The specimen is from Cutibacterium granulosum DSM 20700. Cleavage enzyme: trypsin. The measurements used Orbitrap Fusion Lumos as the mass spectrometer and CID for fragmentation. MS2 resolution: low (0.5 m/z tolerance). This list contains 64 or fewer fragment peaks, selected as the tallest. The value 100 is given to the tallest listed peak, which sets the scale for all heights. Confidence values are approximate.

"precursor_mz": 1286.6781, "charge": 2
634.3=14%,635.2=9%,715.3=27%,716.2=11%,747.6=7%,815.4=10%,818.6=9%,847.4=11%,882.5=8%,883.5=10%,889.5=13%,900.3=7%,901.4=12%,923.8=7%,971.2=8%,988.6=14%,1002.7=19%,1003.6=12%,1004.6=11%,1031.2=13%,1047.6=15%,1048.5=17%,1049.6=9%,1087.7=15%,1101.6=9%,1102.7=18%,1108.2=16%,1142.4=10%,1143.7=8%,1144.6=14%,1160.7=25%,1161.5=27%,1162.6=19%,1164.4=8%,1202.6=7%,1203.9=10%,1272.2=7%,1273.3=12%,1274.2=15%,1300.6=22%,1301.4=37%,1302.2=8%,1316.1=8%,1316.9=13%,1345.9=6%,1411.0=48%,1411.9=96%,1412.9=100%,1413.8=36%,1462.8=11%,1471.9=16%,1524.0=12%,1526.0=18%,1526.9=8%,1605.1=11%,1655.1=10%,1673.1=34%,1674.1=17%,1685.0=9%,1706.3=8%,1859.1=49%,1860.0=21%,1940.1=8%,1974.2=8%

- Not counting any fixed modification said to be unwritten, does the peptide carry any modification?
  No, nothing to report.

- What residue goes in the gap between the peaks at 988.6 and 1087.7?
  The gap amounts to 99.1; the matching residue is valine (V) at residue mass 99.1.

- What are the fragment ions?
  634.3  y6
747.6  y7
818.6  y8
882.5  b9-H2O
883.5  b9-NH3
889.5  y9
900.3  b9
988.6  y10
1087.7  y11
1202.6  y12
1462.8  y14
1655.1  y16-H2O
1673.1  y16
1674.1  y16 iso1
1859.1  y18
1860.0  y18 iso1

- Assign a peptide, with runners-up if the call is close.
  TKEPGSNGEPLFLDVVAALSEGVSR
Posterior probability: 90%